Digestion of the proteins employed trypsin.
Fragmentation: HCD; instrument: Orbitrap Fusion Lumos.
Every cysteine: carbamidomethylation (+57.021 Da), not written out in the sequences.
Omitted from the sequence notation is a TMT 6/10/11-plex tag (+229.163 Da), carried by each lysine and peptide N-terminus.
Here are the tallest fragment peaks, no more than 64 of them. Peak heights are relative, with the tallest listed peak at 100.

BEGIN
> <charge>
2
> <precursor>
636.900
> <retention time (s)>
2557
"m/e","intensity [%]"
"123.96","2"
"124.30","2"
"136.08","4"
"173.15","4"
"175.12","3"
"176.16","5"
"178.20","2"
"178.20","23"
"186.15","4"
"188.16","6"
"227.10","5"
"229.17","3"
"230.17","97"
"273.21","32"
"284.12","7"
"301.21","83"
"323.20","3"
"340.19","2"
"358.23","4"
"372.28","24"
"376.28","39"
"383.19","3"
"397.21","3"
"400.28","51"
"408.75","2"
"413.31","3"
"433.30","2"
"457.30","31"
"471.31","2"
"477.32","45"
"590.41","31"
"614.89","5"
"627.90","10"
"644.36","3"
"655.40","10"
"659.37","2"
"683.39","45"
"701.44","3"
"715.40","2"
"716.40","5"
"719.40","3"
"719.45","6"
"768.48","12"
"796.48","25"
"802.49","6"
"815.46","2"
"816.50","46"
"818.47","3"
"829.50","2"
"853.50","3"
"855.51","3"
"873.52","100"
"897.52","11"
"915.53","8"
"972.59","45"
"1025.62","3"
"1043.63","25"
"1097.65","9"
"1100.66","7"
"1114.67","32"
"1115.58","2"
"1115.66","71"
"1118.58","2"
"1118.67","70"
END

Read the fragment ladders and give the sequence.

For precursor m/z 636.900 and charge 2+: neutral mass 1271.785 Da.

y series | from C-terminus | start H2O + H+ (19.018):
y1 376.28: +357.26 = K(+229.16)
y2 477.32: +101.04 = T
y3 590.41: +113.09 = L/I
y4 719.45: +129.04 = E
y5 816.50: +97.05 = P
y6 873.52: +57.02 = G
y7 972.59: +99.07 = V
The whole peptide (MH+) lies 300.20 above the last y ion, matching A with the terminal +229.16

b series read N-terminus first; origin at a proton (1.007):
b1 301.21: +300.20 = A with the terminal +229.16
b2 400.28: +99.07 = V
b3 457.30: +57.02 = G
b5 683.39: +226.09 = a gap that could be E + P
b6 796.48: +113.09 = L/I
b7 897.52: +101.04 = T
Delta (MH+ - H2O - last b): 357.26 = K(+229.16)

Matched peptide: AVGPEITK. Calculated mass: 1271.785 Da. The steps do not tell L from I, so the letters chosen there are not shown by the ladders.

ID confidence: very high
Assignments:
  227.10 internal-PE
  230.17 tag ion
  273.21 a1
  284.12 internal-GPE
  301.21 b1
  340.19 internal-PEI
  372.28 a2
  376.28 y1
  383.19 internal-VGPE
  397.21 internal-GPEI
  400.28 b2
  408.75 y5 2+
  457.30 b3
  477.32 y2
  590.41 y3
  627.90 precursor-H2O 2+
  655.40 a5
  683.39 b5
  701.44 y4-H2O
  719.45 y4
  768.48 a6
  796.48 b6
  816.50 y5
  855.51 y6-H2O
  873.52 y6
  897.52 b7
  972.59 y7